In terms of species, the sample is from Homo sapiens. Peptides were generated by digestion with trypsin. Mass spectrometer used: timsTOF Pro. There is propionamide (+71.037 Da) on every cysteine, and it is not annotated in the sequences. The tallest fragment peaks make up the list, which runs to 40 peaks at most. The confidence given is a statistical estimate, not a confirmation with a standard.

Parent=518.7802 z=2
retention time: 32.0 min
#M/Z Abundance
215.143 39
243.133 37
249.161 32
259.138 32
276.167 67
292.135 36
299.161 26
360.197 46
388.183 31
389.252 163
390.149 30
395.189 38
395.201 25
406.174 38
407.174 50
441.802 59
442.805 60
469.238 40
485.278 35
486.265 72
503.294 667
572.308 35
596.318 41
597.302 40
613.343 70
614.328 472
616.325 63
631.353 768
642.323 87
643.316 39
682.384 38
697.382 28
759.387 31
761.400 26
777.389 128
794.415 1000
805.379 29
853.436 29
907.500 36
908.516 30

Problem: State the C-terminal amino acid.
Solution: It is arginine (R).

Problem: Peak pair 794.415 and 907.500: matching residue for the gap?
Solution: Taking the difference yields 113.085, in agreement with leucine or isoleucine (L/I), residue mass 113.084.

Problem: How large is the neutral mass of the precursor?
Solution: Multiplying (m/z − 1.00728) by 2 gives a neutral mass of 1035.546 Da.

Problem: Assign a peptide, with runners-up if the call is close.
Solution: ELYQNLTR
Estimated probability: 0.99
Competing matches: none in contention

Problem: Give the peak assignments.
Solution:
794.415 → y6
631.353 → y5
503.294 → y4
614.328 → y5-NH3
389.252 → y3
777.389 → y6-NH3
486.265 → y4-NH3
613.343 → y5-H2O
276.167 → y2
406.174 → internal YQN
243.133 → b2
907.500 → y7
259.138 → y2-NH3
388.183 → b3-H2O

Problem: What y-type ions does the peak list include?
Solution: y2, y3, y4, y5, y6 and y7.

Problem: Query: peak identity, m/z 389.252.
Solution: m/z: 389.252 | Ion: y3 | Description: the last 3 residues (LTR), charge 1+

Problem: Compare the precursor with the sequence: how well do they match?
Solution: theoretical_mz=518.7747; error=+10.5 ppm.